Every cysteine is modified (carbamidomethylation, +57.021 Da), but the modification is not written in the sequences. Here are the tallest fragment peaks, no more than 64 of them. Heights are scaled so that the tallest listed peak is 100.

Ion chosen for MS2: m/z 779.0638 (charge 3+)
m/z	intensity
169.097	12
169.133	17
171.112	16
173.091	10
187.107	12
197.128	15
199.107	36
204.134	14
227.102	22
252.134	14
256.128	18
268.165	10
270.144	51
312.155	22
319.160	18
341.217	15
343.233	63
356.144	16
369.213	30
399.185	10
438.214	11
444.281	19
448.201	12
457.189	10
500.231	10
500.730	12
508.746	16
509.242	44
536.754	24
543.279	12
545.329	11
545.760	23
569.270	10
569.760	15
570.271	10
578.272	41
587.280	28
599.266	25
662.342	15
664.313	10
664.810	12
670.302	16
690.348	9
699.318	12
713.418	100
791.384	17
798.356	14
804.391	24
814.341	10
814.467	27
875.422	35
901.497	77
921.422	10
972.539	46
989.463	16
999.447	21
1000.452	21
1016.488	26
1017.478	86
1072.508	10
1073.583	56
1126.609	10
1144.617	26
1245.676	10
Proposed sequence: TPAVSSFNANTTATASTPATTPVK 0.99
Mods: none | Formula: C100H163N27O37 | Calculated mass: 2334.1703 Da | Precursor error: -0.3 ppm | Explained intensity: 54% | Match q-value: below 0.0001 | Protein match: Sciellin (Scel, Q9EQG3) | Location: 109-132 | Order not fixed by the main ion series: T1-P2, P18-A19, P22-K24
Annotated peaks:
mz,ion
343.233,y3
444.281,y4
545.329,y5
713.418,y7
814.467,y8
901.497,y9
972.539,y10
1073.583,y11
1144.617,y12
1245.676,y13
199.107,b2
270.144,b3
369.213,b4
543.279,b6
690.348,b7
804.391,b8
875.422,b9
989.463,b10
1126.609,y12-H2O
252.134,b3-H2O
1072.508,b11-H2O
171.112,a2
341.217,a4
169.097,int. PA
169.133,int. PV-CO
173.091,int. TA
187.107,int. VS
197.128,int. PV
268.165,int. PAV

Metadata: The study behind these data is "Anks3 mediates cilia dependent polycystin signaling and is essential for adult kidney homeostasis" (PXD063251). The sample under study is from Mus musculus. The study asks how Anks3 mediates cilia-dependent polycystin signaling in the kidney. Anks3 was immunoprecipitated from primary kidney cell cultures of an inducible Pkd1 conditional mouse line, with (Pkd1 knockout) or without (wild type) in vitro doxycycline induction, three mice each. The Anks3 interactors and phosphorylation changes were compared by label-free proteomics. Experimental condition: strain: Pkd1 flox/flox; Pax8rtTA; TetOCre; material: primary kidney cell culture; extract: anti-Anks3 immunoprecipitate, 75 kDa gel band. Protease for the digest: trypsin. Spectrometer: Q Exactive Plus.